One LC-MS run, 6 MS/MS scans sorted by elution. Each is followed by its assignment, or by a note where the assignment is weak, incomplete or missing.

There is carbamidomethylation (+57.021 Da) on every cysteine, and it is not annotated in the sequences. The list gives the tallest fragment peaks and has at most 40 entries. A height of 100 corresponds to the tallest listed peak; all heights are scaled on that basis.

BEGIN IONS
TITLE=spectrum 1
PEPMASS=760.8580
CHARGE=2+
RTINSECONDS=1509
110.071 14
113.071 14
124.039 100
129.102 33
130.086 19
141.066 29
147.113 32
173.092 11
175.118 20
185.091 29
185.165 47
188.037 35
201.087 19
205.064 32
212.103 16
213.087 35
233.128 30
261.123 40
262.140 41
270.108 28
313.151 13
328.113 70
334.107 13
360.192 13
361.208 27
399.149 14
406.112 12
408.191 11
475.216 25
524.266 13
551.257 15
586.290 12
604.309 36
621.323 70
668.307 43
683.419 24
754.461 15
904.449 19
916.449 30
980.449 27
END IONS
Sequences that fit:
  LVPDDPNTPYNM(+15.99)K via the M+1 peak (0.75)
Fragment ions: a2 (185.165), y5 (668.307), y5-CH4SO (604.309), y1-H2O (129.102), y1 (147.113), y8-CH4SO (916.449), y8 (980.449), y1-NH3 (130.086), y3 (408.191)

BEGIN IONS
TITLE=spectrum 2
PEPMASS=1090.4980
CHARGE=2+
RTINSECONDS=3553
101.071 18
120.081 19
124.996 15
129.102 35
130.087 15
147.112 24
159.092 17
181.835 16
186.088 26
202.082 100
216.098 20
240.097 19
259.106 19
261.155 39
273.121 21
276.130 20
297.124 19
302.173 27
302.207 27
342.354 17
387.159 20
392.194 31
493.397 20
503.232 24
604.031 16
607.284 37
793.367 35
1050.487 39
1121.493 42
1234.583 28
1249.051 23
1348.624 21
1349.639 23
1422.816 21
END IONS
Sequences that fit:
  NSGQQGSTANLAQEWSQMNK via the M+1 peak (0.98)
Share of listed intensity explained: 66%; Bond coverage: 11 of 19
Fragment ions: b2 (202.082), y9 (1121.493), y2 (261.155), y5 (607.284), y1-H2O (129.102), y6 (793.367), y3 (392.194), y10 (1234.583), internal GQ (186.088), y4-NH3 (503.232), y1 (147.112), y11 13C (1349.639), y11 (1348.624), internal SGQ (273.121), internal SQ (216.098), b4 (387.159), b3 (259.106), imm. Q (101.071), imm. W (159.092), y1-NH3 (130.087)

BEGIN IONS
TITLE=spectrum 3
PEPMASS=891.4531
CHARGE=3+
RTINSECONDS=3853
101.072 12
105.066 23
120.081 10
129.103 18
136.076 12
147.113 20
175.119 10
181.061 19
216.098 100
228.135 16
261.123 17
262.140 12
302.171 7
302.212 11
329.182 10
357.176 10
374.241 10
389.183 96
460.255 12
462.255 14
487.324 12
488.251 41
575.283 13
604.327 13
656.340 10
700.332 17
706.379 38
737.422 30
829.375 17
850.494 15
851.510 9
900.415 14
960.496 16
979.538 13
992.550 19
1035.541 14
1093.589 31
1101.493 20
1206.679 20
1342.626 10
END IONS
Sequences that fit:
  RQQTADEASNLQQQIDLQAASIDK via the M+1 peak (0.90)
Share of listed intensity explained: 24%; Bond coverage: 10 of 23
Fragment ions: y1 (147.113), b10 (1101.493), y1-H2O (129.103), b6 (700.332), b7 (829.375), y9 (960.496), b8 (900.415), y4 (462.255), y6 (604.327), y2 (262.140), imm. Q (101.072), y12-H2O²⁺ (656.340), b12 (1342.626)

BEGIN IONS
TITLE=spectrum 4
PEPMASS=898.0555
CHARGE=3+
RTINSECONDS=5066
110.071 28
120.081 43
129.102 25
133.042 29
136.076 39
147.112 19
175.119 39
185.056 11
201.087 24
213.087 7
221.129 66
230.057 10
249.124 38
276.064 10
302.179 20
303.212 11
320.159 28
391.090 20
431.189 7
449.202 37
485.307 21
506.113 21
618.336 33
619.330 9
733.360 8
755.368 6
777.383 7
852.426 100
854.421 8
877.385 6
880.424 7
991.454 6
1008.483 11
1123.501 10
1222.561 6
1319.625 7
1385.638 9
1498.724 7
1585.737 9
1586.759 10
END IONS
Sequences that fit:
  CDDDVDFTHSLYVDQFDWEKR via the M+2 peak (0.99)
Share of listed intensity explained: 55%; Bond coverage: 14 of 20
Fragment ions: internal FT-CO (221.129), imm. F (120.081), imm. Y (136.076), y1 (175.119), internal FT (249.124), y4 (618.336), a1 (133.042), imm. H (110.071), b4 (506.113), b3 (391.090), y7 (1008.483), y2 (303.212), y8 (1123.501), b2 (276.064), y10 (1385.638), y12 (1585.737), y5 (733.360), y11 (1498.724), y6 (880.424), y9 (1222.561), y7-NH3 (991.454)

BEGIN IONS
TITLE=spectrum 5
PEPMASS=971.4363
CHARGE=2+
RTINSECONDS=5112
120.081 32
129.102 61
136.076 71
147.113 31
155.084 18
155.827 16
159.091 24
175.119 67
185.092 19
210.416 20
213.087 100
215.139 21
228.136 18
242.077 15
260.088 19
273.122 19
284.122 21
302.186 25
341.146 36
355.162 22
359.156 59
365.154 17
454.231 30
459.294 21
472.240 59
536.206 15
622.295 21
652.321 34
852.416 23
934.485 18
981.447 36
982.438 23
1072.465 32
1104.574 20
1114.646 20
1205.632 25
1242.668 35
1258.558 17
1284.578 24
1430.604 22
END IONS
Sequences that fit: unknown

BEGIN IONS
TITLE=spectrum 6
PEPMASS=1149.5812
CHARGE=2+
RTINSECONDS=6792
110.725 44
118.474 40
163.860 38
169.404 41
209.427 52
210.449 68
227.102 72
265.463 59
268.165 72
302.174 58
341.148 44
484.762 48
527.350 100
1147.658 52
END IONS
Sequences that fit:
  AFPENSDQIFGITDSFPVAIK via the M+2 peak (0.30)
Fragment ions: y5 (527.350), y11 (1147.658)

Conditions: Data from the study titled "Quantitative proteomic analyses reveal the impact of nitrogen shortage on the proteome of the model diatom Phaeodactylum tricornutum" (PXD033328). Source organism: Phaeodactylum tricornutum. Sample details: strain: Pt1 CCMP2561; material: cells; time: 7 days. Digested with trypsin. Tandem mass spectra were obtained on Q Exactive HF by means of HCD fragmentation.